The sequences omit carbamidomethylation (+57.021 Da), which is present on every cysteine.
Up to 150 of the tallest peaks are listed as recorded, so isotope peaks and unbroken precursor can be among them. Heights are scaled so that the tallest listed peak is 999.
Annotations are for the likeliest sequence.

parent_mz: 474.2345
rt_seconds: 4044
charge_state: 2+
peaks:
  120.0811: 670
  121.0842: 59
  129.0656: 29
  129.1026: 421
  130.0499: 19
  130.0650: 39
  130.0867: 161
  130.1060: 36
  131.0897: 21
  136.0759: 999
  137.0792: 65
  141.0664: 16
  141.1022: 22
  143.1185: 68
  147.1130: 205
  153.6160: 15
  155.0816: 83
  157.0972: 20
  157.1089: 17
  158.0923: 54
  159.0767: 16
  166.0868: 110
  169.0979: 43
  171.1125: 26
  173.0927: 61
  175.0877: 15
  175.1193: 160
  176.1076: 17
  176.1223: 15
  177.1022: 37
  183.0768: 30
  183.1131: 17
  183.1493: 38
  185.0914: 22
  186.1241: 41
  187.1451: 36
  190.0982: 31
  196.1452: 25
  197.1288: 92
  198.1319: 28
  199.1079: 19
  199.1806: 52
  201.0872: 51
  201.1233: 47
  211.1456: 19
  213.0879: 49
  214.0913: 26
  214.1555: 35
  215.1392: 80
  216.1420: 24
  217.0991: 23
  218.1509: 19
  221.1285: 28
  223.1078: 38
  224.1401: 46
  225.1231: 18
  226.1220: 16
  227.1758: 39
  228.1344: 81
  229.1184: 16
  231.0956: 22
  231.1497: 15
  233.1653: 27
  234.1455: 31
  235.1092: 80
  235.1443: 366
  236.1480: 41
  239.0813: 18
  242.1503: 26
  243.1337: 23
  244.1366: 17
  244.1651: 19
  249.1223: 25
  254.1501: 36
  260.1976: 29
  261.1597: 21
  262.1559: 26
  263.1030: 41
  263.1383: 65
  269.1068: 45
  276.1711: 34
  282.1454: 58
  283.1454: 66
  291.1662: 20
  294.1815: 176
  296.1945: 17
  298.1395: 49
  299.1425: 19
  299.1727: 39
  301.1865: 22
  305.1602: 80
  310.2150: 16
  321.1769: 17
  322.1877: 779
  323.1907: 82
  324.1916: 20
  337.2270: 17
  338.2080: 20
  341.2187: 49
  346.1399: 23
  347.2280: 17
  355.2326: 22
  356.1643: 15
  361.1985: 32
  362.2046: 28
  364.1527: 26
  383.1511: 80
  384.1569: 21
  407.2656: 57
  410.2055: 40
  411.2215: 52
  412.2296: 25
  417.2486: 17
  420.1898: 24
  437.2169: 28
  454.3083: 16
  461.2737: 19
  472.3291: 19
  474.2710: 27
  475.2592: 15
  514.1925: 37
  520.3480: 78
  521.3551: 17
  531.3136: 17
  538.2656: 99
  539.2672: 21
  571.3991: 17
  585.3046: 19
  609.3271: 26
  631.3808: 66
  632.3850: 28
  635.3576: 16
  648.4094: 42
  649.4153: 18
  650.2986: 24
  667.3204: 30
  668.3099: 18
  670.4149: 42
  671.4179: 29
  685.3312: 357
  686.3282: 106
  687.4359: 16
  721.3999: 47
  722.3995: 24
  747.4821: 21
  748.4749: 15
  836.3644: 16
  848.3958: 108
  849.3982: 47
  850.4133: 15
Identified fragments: 175.1193 y1+ +R; 322.1877 y2+ +F; 437.2169 y3+ +D; 538.2656 y4+ +T; 685.3312 y5+ +F; 848.3958 y6+ +Y; 263.1383 b2+ +VY; 410.2055 b3+ +F; 157.1089 y1-H2O+; 158.0923 y1-NH3+; 305.1602 y2-NH3+; 420.1898 y3-NH3+; 667.3204 y5-H2O+; 668.3099 y5-NH3+; 235.1443 a2+; 221.1285 FT-CO internal; 235.1092 DF-CO internal; 249.1223 FT internal; 263.1030 DF internal; 346.1399 FTD-H2O internal; 364.1527 FTD internal; 120.0811 F immonium; 136.0759 Y immonium; 121.0842 F immonium M+1; 137.0792 Y immonium M+1; 176.1223 y1+ M+1; 236.1480 a2+ M+1; 323.1907 y2+ M+1; 324.1916 y2+ M+2; 539.2672 y4+ M+1; 686.3282 y5+ M+1; 849.3982 y6+ M+1
Peptide candidates:
  VYFTDFR: 99%
Mods: none
Chemical formula: C46H62N10O12
Theoretical neutral mass: 946.4549 Da
Mass error: -0.4 ppm
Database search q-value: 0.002
Precursor neutral mass: 946.454 Da
Order not fixed by the main ion series: none

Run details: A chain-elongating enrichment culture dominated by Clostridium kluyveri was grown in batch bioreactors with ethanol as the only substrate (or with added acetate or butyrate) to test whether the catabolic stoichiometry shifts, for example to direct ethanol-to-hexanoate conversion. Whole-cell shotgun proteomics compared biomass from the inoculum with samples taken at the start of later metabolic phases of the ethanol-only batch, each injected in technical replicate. The proteins were cleaved with trypsin. The instrument was Q Exactive, and the fragmentation method was HCD.